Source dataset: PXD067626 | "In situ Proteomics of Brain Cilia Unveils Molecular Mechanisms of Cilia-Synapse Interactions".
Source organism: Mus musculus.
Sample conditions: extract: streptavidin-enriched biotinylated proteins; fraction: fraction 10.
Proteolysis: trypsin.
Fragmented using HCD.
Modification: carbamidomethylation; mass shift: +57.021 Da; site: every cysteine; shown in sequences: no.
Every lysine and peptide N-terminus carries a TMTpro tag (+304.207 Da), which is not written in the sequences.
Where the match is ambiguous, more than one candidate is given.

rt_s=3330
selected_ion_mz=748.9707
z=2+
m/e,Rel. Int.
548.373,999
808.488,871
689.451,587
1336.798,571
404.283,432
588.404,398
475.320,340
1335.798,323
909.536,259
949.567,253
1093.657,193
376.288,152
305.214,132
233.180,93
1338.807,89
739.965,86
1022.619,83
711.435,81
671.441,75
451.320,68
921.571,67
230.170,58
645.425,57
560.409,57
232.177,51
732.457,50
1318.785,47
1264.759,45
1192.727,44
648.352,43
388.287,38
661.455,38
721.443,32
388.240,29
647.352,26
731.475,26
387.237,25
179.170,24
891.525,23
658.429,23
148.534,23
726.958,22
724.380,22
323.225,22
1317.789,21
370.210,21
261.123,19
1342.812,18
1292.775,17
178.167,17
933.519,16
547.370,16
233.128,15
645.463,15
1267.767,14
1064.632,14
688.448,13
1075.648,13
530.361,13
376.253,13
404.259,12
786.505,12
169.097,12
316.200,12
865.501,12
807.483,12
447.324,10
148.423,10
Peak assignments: 451.320 -> y1, 548.373 -> y2, 711.435 -> y3, 808.488 -> y4, 909.536 -> y5, 1022.619 -> y6, 1093.657 -> y7, 404.283 -> b1, 475.320 -> b2, 588.404 -> b3, 689.451 -> b4, 786.505 -> b5, 949.567 -> b6, 530.361 -> y2-H2O, 891.525 -> y5-H2O, 1075.648 -> y7-H2O, 671.441 -> b4-H2O, 376.288 -> a1, 447.324 -> a2, 560.409 -> a3, 661.455 -> a4, 921.571 -> a6, 739.965 -> precursor-H2O 2+, 233.128 -> internal-PY-CO, 261.123 -> internal-PY, 305.214 -> cleaved tag
Rank 1: VALTPYPK
Confidence: 99%
Also possible: -
PTMs: only the fixed ones
Elemental formula: C59[13C]14H119N11[15N]4O17
Mass error: +0.6 ppm
Bonds covered: 7 of 7
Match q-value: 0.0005
Protein match: Spatacsin (Spg11, Q3UHA3)
Position in protein: 1110-1117
Taxon: Mus musculus